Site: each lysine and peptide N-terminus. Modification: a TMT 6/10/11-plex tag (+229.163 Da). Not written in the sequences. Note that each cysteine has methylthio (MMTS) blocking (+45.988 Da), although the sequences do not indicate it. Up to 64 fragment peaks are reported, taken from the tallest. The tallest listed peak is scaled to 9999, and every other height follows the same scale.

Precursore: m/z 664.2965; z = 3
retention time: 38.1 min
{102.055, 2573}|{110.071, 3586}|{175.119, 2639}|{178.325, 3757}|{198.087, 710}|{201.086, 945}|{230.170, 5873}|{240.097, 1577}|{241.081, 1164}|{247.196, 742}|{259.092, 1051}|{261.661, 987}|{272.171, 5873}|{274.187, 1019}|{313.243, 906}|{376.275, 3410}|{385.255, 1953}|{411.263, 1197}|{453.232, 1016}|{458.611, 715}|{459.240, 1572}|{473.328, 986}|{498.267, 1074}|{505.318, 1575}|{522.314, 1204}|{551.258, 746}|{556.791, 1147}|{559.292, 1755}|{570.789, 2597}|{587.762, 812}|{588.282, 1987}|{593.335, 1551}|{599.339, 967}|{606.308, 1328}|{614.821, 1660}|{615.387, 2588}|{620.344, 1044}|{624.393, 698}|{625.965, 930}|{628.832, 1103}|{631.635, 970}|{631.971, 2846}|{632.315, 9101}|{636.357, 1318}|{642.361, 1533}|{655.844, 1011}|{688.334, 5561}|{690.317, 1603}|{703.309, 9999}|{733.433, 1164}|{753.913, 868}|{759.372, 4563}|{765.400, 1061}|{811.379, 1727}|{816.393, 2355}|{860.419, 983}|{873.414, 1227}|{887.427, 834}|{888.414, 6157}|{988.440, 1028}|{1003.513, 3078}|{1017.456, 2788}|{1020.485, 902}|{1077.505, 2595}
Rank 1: DNEDLGDS[+79.9663]AENHLPR - 0.99
PTMs: phosphorylation on S8
Chemical formula: C75[13C]4H125N23[15N]O34P
Monoisotopic mass: 1989.8632 Da
Share of listed intensity explained: 38%
Backbone bonds with an ion: 12 of 14
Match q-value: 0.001
Protein match: Histidine-rich calcium-binding protein (Hrc, Q9WVE4)
Taxon: Mus musculus
Precursor neutral mass: 1989.868 Da
Annotated peaks:
{102.055, 2573} "immonium E"|{110.071, 3586} "immonium H"|{175.119, 2639} "y1"|{178.325, 3757} "?"|{198.087, 710} "?"|{201.086, 945} "?"|{230.170, 5873} "whole tag"|{240.097, 1577} "?"|{241.081, 1164} "?"|{247.196, 742} "?"|{259.092, 1051} "?"|{261.661, 987} "y4^2"|{272.171, 5873} "y2"|{274.187, 1019} "?"|{313.243, 906} "?"|{376.275, 3410} "?"|{385.255, 1953} "y3"|{411.263, 1197} "?"|{453.232, 1016} "y8-H3PO4^2"|{458.611, 715} "?"|{459.240, 1572} "b2"|{473.328, 986} "?"|{498.267, 1074} "?"|{505.318, 1575} "?"|{522.314, 1204} "y4"|{551.258, 746} "?"|{556.791, 1147} "?"|{559.292, 1755} "?"|{570.789, 2597} "?"|{587.762, 812} "?"|{588.282, 1987} "b3"|{593.335, 1551} "?"|{599.339, 967} "?"|{606.308, 1328} "?"|{614.821, 1660} "?"|{615.387, 2588} "?"|{620.344, 1044} "?"|{624.393, 698} "?"|{625.965, 930} "?"|{628.832, 1103} "?"|{631.635, 970} "prec-H3PO4^3"|{631.971, 2846} "?"|{632.315, 9101} "?"|{636.357, 1318} "y5"|{642.361, 1533} "?"|{655.844, 1011} "?"|{688.334, 5561} "?"|{690.317, 1603} "?"|{703.309, 9999} "b4"|{733.433, 1164} "?"|{753.913, 868} "?"|{759.372, 4563} "?"|{765.400, 1061} "y6"|{811.379, 1727} "?"|{816.393, 2355} "b5"|{860.419, 983} "?"|{873.414, 1227} "b6"|{887.427, 834} "?"|{888.414, 6157} "?"|{988.440, 1028} "b7"|{1003.513, 3078} "?"|{1017.456, 2788} "?"|{1020.485, 902} "y9-H3PO4"|{1077.505, 2595} "y10-H3PO4"

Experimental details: Sample: Mus musculus. Conditions of this sample: strain: C57BL/6J; material: quadriceps muscle; extract: TiO2 phosphopeptide enrichment (acetyl-lysine flow-through); sex: male; mixed groups: young, aged, aged + Corylin, pooled reference. Proteins were cut into peptides with trypsin. Spectra were acquired on Orbitrap Fusion Lumos.